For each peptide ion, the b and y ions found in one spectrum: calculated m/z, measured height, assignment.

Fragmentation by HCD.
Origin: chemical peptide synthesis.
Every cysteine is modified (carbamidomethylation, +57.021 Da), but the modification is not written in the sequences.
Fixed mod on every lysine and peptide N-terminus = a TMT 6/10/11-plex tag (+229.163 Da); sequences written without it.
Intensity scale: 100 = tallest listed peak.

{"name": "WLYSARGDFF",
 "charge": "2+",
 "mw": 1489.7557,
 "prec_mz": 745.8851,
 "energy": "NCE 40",
 "mz_values": [166.086, 313.155, 400.190, 416.250, 503.787, 529.334, 589.811, 641.304, 692.397, 712.341, 779.429, 799.373, 850.466, 962.437, 1075.521],
 "intensity_values": [17, 18, 5, 87, 18, 75, 100, 6, 47, 8, 40, 13, 17, 23, 32],
 "annotation": ["y1", "y2", "y7^2", "b1", "b6^2", "b2", "b8^2", "y5", "b3", "y6", "b4", "y7", "b5", "y8", "y9"]}

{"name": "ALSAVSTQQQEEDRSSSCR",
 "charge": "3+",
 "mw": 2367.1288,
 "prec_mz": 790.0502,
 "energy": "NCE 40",
 "mz_values": [175.119, 255.110, 301.207, 335.150, 376.677, 414.291, 422.182, 434.191, 498.712, 501.323, 509.214, 563.233, 572.361, 596.246, 627.262, 671.429, 691.292, 752.347, 755.321, 758.461, 805.845, 849.361, 859.509, 867.374, 886.952, 898.895, 934.414, 973.984, 977.930, 987.567, 1034.472, 1097.516, 1243.684, 1616.797],
 "intensity_values": [39, 2, 57, 8, 56, 29, 8, 14, 10, 41, 16, 3, 100, 42, 3, 62, 3, 14, 3, 34, 4, 9, 9, 3, 2, 6, 6, 1, 17, 9, 13, 13, 1, 2],
 "annotation": ["y1", "y4^2", "b1", "y2", "y6^2", "b2", "y3", "y7^2", "y8^2", "b3", "y4", "y9^2", "b4", "y5", "y10^2", "b5", "y11^2", "y6", "y12^2", "b6", "y13^2", "y14^2", "b7", "y7", "b14^2", "y15^2", "y16^2", "b16^2", "y17^2", "b8", "y18^2", "b18^2", "b10", "b13"]}

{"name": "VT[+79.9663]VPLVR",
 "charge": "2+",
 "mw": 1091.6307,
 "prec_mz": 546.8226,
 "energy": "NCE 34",
 "mz_values": [175.119, 274.187, 329.239, 387.271, 484.324, 510.253, 583.393, 609.321, 819.458, 918.526],
 "intensity_values": [100, 7, 36, 2, 83, 22, 84, 19, 10, 6],
 "annotation": ["y1", "y2", "b1", "y3", "y4", "b2", "y5", "b3", "b5", "b6"]}

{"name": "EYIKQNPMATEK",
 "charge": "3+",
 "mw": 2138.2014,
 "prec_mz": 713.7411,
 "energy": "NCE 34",
 "mz_values": [359.213, 376.276, 496.813, 505.318, 522.276, 560.842, 606.366, 617.863, 635.360, 666.390, 677.403, 731.910, 752.932, 767.429, 808.444, 809.474, 905.496, 1019.539],
 "intensity_values": [36, 55, 27, 18, 27, 36, 36, 100, 18, 18, 55, 27, 9, 18, 9, 18, 55, 9],
 "annotation": ["b1", "y1", "b4^2", "y2", "b2", "b5^2", "y3", "b6^2", "b3", "b7^2", "y4", "b8^2", "y9^2", "b9^2", "y5", "y10^2", "y6", "y7"]}

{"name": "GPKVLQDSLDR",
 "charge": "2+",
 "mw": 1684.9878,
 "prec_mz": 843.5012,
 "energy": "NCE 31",
 "mz_values": [175.119, 287.192, 490.262, 598.874, 605.289, 642.390, 698.932, 700.409, 733.348, 741.502, 756.445, 840.571, 846.432, 945.500, 953.655, 1081.713, 1196.740, 1283.772, 1399.811, 1511.883],
 "intensity_values": [81, 7, 100, 12, 4, 4, 5, 20, 4, 5, 32, 7, 4, 3, 6, 5, 86, 2, 6, 52],
 "annotation": ["y1", "b1", "y4", "b7^2", "y5", "b8^2", "b9^2", "y10^2", "y6", "b3", "b10^2", "b4", "y7", "y8", "b5", "b6", "b7", "b8", "y10", "b10"]}

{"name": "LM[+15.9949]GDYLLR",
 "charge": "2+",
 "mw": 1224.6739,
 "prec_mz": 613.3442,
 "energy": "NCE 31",
 "mz_values": [175.119, 288.203, 343.254, 401.287, 490.290, 564.350, 662.338, 736.399, 825.401, 883.434, 938.485, 1051.570],
 "intensity_values": [55, 1, 20, 1, 2, 100, 48, 8, 16, 8, 25, 14],
 "annotation": ["y1", "y2", "b1", "y3", "b2", "y4", "b4", "y6", "b5", "y7", "b6", "b7"]}

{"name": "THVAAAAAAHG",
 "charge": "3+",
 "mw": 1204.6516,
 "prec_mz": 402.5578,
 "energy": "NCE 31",
 "mz_values": [213.098, 234.642, 284.135, 284.176, 319.695, 331.218, 355.172, 355.213, 390.732, 426.210, 426.250, 461.769, 468.277, 497.247, 567.345, 568.284, 638.382, 639.321],
 "intensity_values": [45, 25, 13, 24, 24, 14, 7, 21, 26, 5, 8, 2, 100, 9, 5, 10, 1, 10],
 "annotation": ["y2", "b2^2", "y3", "b3^2", "b4^2", "b1", "y4", "b5^2", "b6^2", "y5", "b7^2", "b8^2", "b2", "y6", "b3", "y7", "b4", "y8"]}

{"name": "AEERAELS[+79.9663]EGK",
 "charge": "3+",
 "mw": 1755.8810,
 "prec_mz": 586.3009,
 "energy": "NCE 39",
 "mz_values": [301.207, 358.200, 376.276, 393.719, 430.250, 433.297, 458.240, 514.782, 562.340, 715.394],
 "intensity_values": [28, 39, 77, 10, 51, 100, 72, 21, 38, 29],
 "annotation": ["b1", "b4^2", "y1", "b5^2", "b2", "y2", "b6^2", "b7^2", "y3", "b4"]}

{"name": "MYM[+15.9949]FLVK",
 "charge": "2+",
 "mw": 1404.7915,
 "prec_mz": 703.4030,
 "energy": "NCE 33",
 "mz_values": [361.211, 376.276, 475.344, 524.274, 588.428, 735.497, 818.378, 882.532, 931.462, 1030.530, 1045.595],
 "intensity_values": [98, 100, 54, 49, 36, 46, 14, 8, 18, 16, 14],
 "annotation": ["b1", "y1", "y2", "b2", "y3", "y4", "b4", "y5", "b5", "b6", "y6"]}